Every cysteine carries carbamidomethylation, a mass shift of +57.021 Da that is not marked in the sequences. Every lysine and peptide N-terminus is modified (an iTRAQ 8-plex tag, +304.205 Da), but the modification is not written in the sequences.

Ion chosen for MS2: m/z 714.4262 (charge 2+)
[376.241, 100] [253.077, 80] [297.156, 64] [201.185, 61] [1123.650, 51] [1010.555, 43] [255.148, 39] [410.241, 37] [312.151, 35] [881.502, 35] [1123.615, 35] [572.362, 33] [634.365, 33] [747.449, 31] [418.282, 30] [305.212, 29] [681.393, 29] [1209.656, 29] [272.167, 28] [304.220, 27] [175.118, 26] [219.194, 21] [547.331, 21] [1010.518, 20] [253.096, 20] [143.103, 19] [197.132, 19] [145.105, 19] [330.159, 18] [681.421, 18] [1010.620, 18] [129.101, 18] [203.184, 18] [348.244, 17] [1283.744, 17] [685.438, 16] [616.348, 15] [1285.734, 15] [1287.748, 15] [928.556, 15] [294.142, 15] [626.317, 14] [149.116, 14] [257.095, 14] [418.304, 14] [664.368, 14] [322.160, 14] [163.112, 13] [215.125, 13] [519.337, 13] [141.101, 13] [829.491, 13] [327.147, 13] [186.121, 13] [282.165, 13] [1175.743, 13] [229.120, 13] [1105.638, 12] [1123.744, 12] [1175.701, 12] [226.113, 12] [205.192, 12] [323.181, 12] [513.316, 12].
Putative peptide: LESLPAQLPR (0.99)
PTMs: only the fixed ones
Chemical formula: C57[13C]7H110N17[15N]O18
Theoretical neutral mass: 1426.8451 Da
Precursor error: -5.1 ppm
Bond coverage: 7 of 9
Residues whose order the peaks leave open: P5-A6, Q7-L8
Annotation: 175.12 = y(1), 255.15 = y(2)-NH3, 272.17 = y(2), 305.21 = whole tag, 418.30 = b(1), 513.32 = y(4), 519.34 = a(2), 547.33 = b(2), 616.35 = b(3)-H2O, 634.37 = b(3), 664.37 = y(6)-NH3, 681.39 = y(6), 747.45 = b(4), 881.50 = y(8), 1010.56 = y(9)

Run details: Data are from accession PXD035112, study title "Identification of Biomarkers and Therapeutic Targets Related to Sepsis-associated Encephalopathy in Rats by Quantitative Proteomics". In terms of species, the sample is from Rattus norvegicus. Protease for the digest: trypsin. MS/MS acquired on TripleTOF 5600.